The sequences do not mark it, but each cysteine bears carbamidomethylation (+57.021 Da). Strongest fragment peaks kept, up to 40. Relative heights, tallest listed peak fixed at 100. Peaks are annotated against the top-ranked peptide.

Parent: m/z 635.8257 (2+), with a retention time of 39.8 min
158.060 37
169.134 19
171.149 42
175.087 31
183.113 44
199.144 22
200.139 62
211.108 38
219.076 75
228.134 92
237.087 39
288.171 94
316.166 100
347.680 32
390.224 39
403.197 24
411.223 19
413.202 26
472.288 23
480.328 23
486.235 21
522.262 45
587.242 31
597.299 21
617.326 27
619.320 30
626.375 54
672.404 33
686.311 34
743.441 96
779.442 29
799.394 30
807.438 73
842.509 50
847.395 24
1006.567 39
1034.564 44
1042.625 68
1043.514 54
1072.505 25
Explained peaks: 171.149 a2 | 686.311 y7 | 587.242 y6 | 799.394 y8 | 1072.505 y10 | 199.144 b2
Proposed peptide: VVSWLVSAEGSH [0.85]
Monoisotopic mass: 1269.6354 Da | Error: +1.2 ppm | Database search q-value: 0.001 | Protein: Segment polarity protein dishevelled homolog DVL-3 (DVL3, Q92997) | Location: 74-85 | Protein's organism: Homo sapiens | Measured neutral mass: 1269.637 Da | Termini: one end was not made by the enzyme | Order not shown by the fragments: S3-W4, S7-H12

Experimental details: Taxonomy: Homo sapiens. Recorded for this sample: strain: HEK293; material: immunoprecipitated FLAG-DVL3 gel band from cells; genotype: FLAG-DVL3 overexpression; extract: in-gel trypsin/chymotrypsin digest, unenriched; method: nanoLC-MS/MS DDA HCD, 65 min gradient. Enzyme: trypsin. Fragment ions were generated by HCD.